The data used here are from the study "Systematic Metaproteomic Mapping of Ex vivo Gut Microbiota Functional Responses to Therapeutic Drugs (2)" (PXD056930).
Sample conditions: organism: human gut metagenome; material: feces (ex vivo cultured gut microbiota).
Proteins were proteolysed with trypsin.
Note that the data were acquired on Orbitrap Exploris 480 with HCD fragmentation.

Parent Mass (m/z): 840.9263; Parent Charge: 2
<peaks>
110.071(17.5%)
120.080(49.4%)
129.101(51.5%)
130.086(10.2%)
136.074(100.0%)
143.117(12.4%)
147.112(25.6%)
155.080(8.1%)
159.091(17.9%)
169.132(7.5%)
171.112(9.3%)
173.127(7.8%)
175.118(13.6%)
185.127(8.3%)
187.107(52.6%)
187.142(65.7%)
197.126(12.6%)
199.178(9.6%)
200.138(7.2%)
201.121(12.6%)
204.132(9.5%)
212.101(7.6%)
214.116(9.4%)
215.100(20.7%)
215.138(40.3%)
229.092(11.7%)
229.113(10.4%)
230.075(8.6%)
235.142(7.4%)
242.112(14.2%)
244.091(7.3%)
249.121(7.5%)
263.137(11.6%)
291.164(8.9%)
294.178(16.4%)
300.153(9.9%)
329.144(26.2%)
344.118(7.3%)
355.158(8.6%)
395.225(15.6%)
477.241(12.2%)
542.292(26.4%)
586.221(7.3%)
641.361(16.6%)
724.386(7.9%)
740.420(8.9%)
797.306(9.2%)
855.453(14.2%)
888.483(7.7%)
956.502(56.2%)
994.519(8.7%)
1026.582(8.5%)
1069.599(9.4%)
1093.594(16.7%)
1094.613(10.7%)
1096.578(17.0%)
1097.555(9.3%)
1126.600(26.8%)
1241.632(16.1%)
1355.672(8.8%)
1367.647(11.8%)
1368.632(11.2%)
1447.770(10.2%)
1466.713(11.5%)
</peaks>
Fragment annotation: 147.11 (y1), 204.13 (y2), 291.16 (y3), 477.24 (y4), 994.52 (y8), 1367.65 (y11), 1466.71 (y12), 215.14 (b2), 129.10 (y1-18), 130.09 (y1-17), 187.11 (y2-17), 197.13 (b2-18), 187.14 (a2), 120.08 (Imm-F), 159.09 (Imm-W)
Interpretation: TIVDEEFEKIWSGK, probability 99%
Formula: C77H117N17O25
Precursor mass error: -1.5 ppm
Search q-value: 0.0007
Observed mass: 1679.838 Da
Order taken from the database: T1-I2, D4-E6, F7-I10